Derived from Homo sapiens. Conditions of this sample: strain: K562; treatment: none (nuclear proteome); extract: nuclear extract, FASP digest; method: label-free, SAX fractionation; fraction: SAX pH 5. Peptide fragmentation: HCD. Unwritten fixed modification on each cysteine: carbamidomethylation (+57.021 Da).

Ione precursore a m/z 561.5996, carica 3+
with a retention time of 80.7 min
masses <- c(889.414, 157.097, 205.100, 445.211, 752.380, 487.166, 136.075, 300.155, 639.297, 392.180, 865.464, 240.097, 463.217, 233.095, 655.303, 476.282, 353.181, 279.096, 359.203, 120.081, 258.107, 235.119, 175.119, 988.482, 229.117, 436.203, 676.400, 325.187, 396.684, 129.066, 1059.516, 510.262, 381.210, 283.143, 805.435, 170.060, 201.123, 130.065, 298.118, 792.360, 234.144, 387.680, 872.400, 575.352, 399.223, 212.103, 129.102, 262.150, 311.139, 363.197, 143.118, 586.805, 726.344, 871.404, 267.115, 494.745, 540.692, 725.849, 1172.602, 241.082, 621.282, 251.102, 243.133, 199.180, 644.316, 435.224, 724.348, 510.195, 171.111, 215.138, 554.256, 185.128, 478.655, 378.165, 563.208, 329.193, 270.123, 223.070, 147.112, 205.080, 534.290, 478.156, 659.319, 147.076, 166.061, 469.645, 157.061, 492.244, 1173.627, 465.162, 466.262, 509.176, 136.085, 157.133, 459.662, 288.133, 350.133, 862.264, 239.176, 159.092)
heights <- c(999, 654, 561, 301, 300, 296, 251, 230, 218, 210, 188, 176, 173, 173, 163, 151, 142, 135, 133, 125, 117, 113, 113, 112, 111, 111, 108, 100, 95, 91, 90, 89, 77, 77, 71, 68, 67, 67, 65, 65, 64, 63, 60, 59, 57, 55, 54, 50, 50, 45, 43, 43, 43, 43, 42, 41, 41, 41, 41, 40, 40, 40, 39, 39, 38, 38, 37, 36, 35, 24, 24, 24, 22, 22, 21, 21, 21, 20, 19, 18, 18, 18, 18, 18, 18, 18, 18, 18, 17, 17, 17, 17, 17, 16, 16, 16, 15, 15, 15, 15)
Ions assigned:
m/z 175.119: y1
m/z 554.256: y4
m/z 655.303: y5
m/z 792.360: y6
m/z 396.684: y6++
m/z 889.414: y7
m/z 445.211: y7++
m/z 988.482: y8
m/z 494.745: y8++
m/z 1059.516: y9
m/z 1172.602: y10
m/z 586.805: y10++
m/z 644.316: y11++
m/z 725.849: y12++
m/z 233.095: b2
m/z 387.680: y6-H2O++
m/z 871.404: y7-H2O
m/z 436.203: y7-H2O++
m/z 205.100: a2
m/z 300.155: DLA internal
m/z 392.180: YDL internal
m/z 399.223: DLAV internal
m/z 463.217: YDLA internal
m/z 136.075: imm. Y
Call: TMYDLAVPHTSYER (99%)
PTMs: none; Calculated monoisotopic mass: 1681.7770 Da; Precursor error: -0.0 ppm; Precursor neutral mass: 1681.777 Da
Looks chimeric with: EWETVLTSR, 2+, precursor 560.79. Ions: y2 262.150, y3 363.197, y4 476.282, y5 575.352, y6 676.400, y7 805.435